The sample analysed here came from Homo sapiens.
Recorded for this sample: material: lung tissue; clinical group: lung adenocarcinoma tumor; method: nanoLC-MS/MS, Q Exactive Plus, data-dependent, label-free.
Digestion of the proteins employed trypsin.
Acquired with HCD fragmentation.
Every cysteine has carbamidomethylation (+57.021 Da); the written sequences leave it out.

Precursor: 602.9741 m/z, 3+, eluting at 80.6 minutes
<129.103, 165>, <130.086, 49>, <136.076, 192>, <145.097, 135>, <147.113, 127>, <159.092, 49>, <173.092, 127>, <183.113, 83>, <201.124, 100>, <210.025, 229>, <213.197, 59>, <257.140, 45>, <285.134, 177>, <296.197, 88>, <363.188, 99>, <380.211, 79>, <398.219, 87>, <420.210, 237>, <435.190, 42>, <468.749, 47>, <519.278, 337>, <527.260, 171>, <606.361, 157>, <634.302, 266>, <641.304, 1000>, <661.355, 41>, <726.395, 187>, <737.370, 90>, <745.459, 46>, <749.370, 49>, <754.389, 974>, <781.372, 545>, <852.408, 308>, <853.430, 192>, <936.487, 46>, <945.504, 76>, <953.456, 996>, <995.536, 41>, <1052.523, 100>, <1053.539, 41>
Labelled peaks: {"147.113": "y1 +K", "363.188": "y3 +SE", "420.210": "y4 +G", "519.278": "y5 +V", "634.302": "y6 +D", "781.372": "y7 +F", "852.408": "y8 +A", "953.456": "y9 +T", "1052.523": "y10 +V", "285.134": "b2 +HF", "398.219": "b3 +L", "527.260": "b4 +E", "641.304": "b5 +N", "754.389": "b6 +L", "129.103": "y1-H2O", "130.086": "y1-NH3", "173.092": "y3-H2O²⁺", "380.211": "b3-H2O", "936.487": "b8-H2O", "468.749": "b8-H2O²⁺", "257.140": "a2", "726.395": "a6", "183.113": "internal VT-H2O", "201.124": "internal VT", "435.190": "internal TAFD"}
Top candidate: HFLENLVTAFDVGSEK isolated at M+1
P(correct): 90%
Elemental formula: C82H124N20O26
Theoretical neutral mass: 1804.8996 Da
Protein: Collagen alpha-1(XIV) chain (COL14A1, Q05707)
Residues: 179-194
Precursor neutral mass: 1805.900 Da (M+1 peak)
Order not fixed by the main ion series: H1-F2, S14-E15